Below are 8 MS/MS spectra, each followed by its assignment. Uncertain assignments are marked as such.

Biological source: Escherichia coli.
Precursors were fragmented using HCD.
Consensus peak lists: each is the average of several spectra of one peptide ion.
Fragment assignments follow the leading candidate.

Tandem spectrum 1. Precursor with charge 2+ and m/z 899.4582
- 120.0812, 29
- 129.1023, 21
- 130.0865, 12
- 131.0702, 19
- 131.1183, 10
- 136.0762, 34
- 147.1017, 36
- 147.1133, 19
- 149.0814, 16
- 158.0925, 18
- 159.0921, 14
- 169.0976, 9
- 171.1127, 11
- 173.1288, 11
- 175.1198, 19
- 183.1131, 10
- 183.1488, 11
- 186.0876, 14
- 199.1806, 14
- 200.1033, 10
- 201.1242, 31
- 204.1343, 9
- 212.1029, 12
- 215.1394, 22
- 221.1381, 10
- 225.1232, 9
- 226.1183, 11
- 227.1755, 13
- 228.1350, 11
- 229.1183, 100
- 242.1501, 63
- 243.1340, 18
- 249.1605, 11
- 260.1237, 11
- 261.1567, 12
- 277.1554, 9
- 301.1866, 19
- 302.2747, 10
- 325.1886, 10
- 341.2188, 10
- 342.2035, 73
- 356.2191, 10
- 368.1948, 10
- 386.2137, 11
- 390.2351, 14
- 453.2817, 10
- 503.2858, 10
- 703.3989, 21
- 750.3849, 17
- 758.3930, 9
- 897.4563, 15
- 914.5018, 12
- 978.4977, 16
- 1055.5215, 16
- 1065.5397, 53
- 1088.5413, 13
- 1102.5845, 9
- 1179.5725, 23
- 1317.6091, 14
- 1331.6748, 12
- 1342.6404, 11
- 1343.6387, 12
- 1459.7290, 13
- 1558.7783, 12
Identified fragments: 120.0812 [imm. F], 129.1023 [y1-H2O], 130.0865 [y1-NH3], 136.0762 [imm. Y], 147.1133 [y1], 201.1242 [a2], 229.1183 [b2], 301.1866 [y3-H2O], 342.2035 [b3], 356.2191 [internal ELL], 390.2351 [y4], 750.3849 [y7], 897.4563 [y8], 1065.5397 [y10], 1343.6387 [y12]
Rank 1: VELLYN[Deamidated]PAFC[Carbamidomethyl]SLATAK, very strong
Theoretical neutral mass: 1796.9019 Da

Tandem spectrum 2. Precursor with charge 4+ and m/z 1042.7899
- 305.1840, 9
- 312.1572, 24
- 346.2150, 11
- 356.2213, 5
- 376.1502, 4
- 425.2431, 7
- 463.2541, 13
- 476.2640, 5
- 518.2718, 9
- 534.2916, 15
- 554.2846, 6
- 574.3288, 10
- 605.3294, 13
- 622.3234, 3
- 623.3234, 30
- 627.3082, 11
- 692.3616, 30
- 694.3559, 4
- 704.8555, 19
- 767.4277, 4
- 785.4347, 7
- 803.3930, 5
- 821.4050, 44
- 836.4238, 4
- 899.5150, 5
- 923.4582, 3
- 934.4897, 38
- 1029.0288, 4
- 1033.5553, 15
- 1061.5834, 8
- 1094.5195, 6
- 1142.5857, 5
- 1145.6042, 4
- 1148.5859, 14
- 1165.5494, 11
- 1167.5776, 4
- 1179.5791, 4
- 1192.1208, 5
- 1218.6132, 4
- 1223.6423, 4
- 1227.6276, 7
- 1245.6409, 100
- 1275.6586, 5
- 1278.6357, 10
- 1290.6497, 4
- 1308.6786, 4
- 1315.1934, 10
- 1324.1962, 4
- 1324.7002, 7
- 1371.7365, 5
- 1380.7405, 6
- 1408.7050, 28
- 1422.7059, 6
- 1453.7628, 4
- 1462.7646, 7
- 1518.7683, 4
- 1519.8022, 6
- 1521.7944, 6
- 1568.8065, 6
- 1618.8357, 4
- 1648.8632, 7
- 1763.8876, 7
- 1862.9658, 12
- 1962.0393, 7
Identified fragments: 305.1840 [y3], 312.1572 [internal PDV], 346.2150 [b3], 376.1502 [internal YPD], 425.2431 [internal PDVI], 463.2541 [y5], 534.2916 [y6], 554.2846 [internal PDVIE], 574.3288 [b5], 605.3294 [y7], 623.3234 [y13++], 692.3616 [y8], 704.8555 [y14++], 803.3930 [y9-H2O], 821.4050 [y9], 836.4238 [b7], 934.4897 [y10], 1033.5553 [y11], 1094.5195 [b9], 1145.6042 [b19++], 1148.5859 [y12], 1165.5494 [b10], 1227.6276 [y13-H2O], 1245.6409 [y13], 1278.6357 [b11], 1315.1934 [b23-H2O++], 1324.1962 [b23++], 1324.7002 [b23++ isotope], 1371.7365 [b24-H2O++], 1380.7405 [b24++], 1408.7050 [y14], 1453.7628 [b25-NH3++], 1519.8022 [b13], 1521.7944 [y15], 1648.8632 [b14], 1763.8876 [b15], 1862.9658 [b16]
Rank 1: VFVEVFDEEALKLEDVKWLAQGTIYPDVIESAASATGK, very strong
Theoretical neutral mass: 4167.1304 Da

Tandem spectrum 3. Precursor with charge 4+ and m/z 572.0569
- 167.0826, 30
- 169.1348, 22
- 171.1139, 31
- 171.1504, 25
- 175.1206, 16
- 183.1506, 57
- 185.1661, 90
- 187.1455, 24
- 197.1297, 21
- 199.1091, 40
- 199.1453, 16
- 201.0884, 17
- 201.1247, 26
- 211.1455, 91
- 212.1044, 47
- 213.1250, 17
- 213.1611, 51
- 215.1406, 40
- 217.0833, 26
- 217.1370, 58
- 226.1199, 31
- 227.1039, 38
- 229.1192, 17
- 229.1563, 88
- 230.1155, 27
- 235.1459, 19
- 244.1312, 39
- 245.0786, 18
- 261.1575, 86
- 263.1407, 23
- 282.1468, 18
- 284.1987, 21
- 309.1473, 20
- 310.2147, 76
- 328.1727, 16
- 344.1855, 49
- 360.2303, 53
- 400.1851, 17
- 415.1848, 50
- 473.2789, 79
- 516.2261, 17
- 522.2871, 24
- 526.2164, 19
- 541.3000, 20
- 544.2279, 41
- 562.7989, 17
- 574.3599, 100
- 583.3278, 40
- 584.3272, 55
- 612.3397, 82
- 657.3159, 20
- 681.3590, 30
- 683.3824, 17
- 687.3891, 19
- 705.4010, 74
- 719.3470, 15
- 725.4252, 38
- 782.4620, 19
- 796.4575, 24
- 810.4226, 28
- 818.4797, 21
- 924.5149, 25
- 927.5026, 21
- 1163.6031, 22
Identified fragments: 185.1661 [a2], 213.1611 [b2], 244.1312 [y2-NH3], 261.1575 [y2], 284.1987 [b3], 360.2303 [y3], 400.1851 [internal AEQA], 415.1848 [internal PTTD], 541.3000 [b5], 544.2279 [internal PTTDE], 574.3599 [y5], 612.3397 [b6], 657.3159 [internal PTTDEL], 681.3590 [y12++], 687.3891 [y6-H2O], 705.4010 [y6], 725.4252 [b7], 796.4575 [b8], 818.4797 [y7], 924.5149 [b9], 1163.6031 [y10]
Rank 1: VLAEQALAQPTTDELMTLVNK, very strong
Theoretical neutral mass: 2284.1984 Da

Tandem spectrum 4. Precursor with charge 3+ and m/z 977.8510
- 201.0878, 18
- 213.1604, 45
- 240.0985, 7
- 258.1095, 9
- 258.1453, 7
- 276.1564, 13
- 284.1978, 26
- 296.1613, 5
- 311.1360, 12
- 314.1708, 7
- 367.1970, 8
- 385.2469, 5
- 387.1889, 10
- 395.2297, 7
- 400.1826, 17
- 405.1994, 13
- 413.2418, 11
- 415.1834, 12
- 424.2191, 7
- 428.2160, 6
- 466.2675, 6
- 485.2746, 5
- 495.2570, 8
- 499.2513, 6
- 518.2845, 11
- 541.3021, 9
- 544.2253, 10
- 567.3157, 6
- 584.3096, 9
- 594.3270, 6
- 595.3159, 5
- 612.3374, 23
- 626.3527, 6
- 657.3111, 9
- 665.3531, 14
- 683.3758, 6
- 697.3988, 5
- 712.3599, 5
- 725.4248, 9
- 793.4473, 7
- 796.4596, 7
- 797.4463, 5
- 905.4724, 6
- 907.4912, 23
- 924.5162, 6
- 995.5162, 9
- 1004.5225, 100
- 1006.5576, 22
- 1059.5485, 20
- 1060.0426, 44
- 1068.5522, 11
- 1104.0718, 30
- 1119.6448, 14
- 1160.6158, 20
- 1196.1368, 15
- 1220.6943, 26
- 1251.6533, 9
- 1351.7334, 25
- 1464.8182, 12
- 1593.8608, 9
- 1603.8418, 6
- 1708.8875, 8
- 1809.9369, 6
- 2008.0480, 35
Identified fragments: 201.0878 [internal AE], 213.1604 [b2], 240.0985 [internal EQ-H2O], 258.1095 [internal EQ], 258.1453 [y2-H2O], 276.1564 [y2], 284.1978 [b3], 296.1613 [internal LAE-H2O], 314.1708 [internal LAE], 385.2469 [a4], 387.1889 [y3-H2O], 395.2297 [b4-H2O], 400.1826 [internal AEQA], 405.1994 [y3], 413.2418 [b4], 415.1834 [internal PTTD], 428.2160 [internal QPTT], 518.2845 [y4], 541.3021 [b5], 544.2253 [internal PTTDE], 594.3270 [b6-H2O], 595.3159 [b6-NH3], 612.3374 [b6], 657.3111 [internal PTTDEL], 665.3531 [y5], 725.4248 [b7], 793.4473 [y6], 796.4596 [b8], 905.4724 [y15++], 907.4912 [y7], 924.5162 [b9], 995.5162 [y17-H2O++], 1004.5225 [y17++], 1006.5576 [y8], 1059.5485 [y18-H2O++], 1060.0426 [y18-NH3++], 1068.5522 [y18++], 1104.0718 [y19++], 1119.6448 [y9], 1160.6158 [y20++], 1196.1368 [y21++], 1220.6943 [y10], 1251.6533 [y22-NH3++], 1351.7334 [y11], 1464.8182 [y12], 1593.8608 [y13], 1708.8875 [y14], 1809.9369 [y15], 2008.0480 [y17]
Rank 1: VLAEQALAQPTTDELMTLVNKFIEEK, very strong
Theoretical neutral mass: 2930.5311 Da

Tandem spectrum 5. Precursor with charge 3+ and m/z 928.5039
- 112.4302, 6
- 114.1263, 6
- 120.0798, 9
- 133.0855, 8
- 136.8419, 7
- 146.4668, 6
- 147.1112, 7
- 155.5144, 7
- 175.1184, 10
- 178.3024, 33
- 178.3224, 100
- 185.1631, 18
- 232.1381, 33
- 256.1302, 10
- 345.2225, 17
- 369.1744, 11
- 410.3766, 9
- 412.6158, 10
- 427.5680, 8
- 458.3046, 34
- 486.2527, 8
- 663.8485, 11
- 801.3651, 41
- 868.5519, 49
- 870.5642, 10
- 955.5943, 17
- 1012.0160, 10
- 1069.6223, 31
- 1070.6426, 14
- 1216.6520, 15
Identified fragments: 175.1184 [y1], 185.1631 [a2], 232.1381 [y2], 345.2225 [y3], 458.3046 [y4], 486.2527 [b5], 663.8485 [y12-H2O++], 868.5519 [y8], 955.5943 [y9], 1069.6223 [y10], 1070.6426 [y10 isotope], 1216.6520 [y11]
Rank 1: VIDGTLTQLGELAQQM[Oxidation]NSPSLIIIGR, strong
Theoretical neutral mass: 2782.4899 Da

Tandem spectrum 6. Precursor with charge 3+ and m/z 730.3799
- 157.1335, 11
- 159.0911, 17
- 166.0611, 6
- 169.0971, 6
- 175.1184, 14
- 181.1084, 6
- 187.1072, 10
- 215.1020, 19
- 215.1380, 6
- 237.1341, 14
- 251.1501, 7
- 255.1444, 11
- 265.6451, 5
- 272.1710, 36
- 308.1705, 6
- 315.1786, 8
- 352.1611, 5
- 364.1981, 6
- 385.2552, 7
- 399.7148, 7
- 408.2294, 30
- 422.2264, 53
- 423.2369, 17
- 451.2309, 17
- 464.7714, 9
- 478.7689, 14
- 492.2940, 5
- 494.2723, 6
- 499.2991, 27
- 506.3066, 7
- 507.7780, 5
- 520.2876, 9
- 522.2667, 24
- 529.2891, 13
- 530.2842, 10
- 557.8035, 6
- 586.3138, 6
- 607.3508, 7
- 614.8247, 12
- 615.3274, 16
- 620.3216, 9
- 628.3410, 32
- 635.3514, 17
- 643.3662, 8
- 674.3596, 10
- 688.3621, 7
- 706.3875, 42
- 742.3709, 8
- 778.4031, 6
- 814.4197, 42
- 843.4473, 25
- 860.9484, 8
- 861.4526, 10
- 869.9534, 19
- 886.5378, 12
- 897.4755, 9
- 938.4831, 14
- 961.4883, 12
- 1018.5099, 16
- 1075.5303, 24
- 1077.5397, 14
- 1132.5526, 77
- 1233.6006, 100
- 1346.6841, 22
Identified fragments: 159.0911 [imm. W], 175.1184 [y1], 187.1072 [a2], 215.1020 [b2], 215.1380 [internal LT], 237.1341 [internal VH], 251.1501 [internal HL], 255.1444 [y2-NH3], 272.1710 [y2], 308.1705 [internal VHA], 352.1611 [internal DVH], 385.2552 [y3], 422.2264 [b8++], 423.2369 [a4], 451.2309 [b4], 478.7689 [b9++], 494.2723 [a5], 499.2991 [y4], 520.2876 [b10-H2O++], 522.2667 [b5], 529.2891 [b10++], 557.8035 [b11++], 586.3138 [b12++], 607.3508 [a6], 614.8247 [b13++], 615.3274 [b13++ isotope], 628.3410 [y5], 635.3514 [b6], 688.3621 [b14++], 706.3875 [b7], 742.3709 [y13++], 814.4197 [y6], 843.4473 [b8], 860.9484 [y16-H2O++], 861.4526 [y16-H2O++ isotope], 869.9534 [y16++], 938.4831 [y17++], 961.4883 [y7], 1018.5099 [y8], 1075.5303 [y9], 1132.5526 [y10], 1233.6006 [y11], 1346.6841 [y12]
Rank 1: VDVHAIAHLTGGGFWENIPR, very strong
Theoretical neutral mass: 2188.1178 Da

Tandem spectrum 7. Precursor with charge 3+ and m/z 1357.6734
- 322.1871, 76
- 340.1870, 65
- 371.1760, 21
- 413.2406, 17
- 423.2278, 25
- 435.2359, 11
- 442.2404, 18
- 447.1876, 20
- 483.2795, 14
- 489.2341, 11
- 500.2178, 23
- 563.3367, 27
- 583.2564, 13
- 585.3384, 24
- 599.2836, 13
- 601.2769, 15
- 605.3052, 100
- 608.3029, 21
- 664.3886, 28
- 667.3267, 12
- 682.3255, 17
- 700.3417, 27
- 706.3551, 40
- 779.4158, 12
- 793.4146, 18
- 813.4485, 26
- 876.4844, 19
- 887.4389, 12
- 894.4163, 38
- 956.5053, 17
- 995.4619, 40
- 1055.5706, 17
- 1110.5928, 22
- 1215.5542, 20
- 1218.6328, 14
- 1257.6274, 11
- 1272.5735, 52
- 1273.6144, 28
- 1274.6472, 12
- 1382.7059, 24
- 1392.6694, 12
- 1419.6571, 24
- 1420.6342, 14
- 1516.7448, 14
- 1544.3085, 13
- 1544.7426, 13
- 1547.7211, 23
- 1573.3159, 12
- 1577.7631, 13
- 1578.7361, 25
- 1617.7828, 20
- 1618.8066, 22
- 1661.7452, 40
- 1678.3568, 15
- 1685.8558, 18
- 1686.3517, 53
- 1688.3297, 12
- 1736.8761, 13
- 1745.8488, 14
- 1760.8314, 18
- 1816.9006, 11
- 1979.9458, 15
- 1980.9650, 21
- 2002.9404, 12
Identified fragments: 340.1870 [internal PIE], 371.1760 [internal C[Carbamidomethyl]PI], 500.2178 [internal C[Carbamidomethyl]PIE], 563.3367 [y4], 599.2836 [b5], 608.3029 [internal PEGPNI], 664.3886 [y5], 667.3267 [internal PIETPE], 682.3255 [b6-H2O], 700.3417 [b6], 793.4146 [y6], 1110.5928 [y9], 1273.6144 [y10], 1382.7059 [y24++], 1516.7448 [y12], 1544.7426 [y27++], 1573.3159 [y28++], 1617.7828 [y13], 1618.8066 [y13 isotope], 1686.3517 [y30++], 1736.8761 [y31++], 1745.8488 [y14], 1816.9006 [y15], 1979.9458 [y16], 1980.9650 [y16 isotope]
Rank 1: VC[Carbamidomethyl]PIETPEGPNIGLIN[Deamidated]SLSVYAQTNEYGFLETPYRK, moderate or VC[Carbamidomethyl]PIETPEGPN[Deamidated]IGLINSLSVYAQTNEYGFLETPYRK, very weak

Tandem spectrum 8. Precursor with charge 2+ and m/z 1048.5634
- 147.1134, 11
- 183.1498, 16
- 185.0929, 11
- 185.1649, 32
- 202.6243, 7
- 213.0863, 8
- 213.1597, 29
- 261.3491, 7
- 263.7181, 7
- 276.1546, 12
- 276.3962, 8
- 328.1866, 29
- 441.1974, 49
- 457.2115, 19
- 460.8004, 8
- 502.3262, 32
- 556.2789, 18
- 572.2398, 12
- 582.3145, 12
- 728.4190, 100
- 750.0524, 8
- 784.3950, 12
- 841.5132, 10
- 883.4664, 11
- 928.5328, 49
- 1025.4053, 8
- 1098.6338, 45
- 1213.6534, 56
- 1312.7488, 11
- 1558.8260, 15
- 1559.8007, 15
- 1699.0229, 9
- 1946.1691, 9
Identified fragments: 147.1134 [y1], 185.0929 [internal DP-CO], 185.1649 [a2], 213.0863 [internal DP], 213.1597 [b2], 276.1546 [y2], 328.1866 [b3], 441.1974 [internal DPLD], 457.2115 [internal PLDM], 502.3262 [y4], 556.2789 [internal PLDMV], 582.3145 [internal PELLE], 728.4190 [y6], 784.3950 [b7], 841.5132 [y7], 883.4664 [b8], 928.5328 [y8], 1098.6338 [y10], 1213.6534 [y11], 1312.7488 [y12], 1558.8260 [y14]
Rank 1: VIDPLDMVDGISLPELLEK, very strong
Theoretical neutral mass: 2095.1123 Da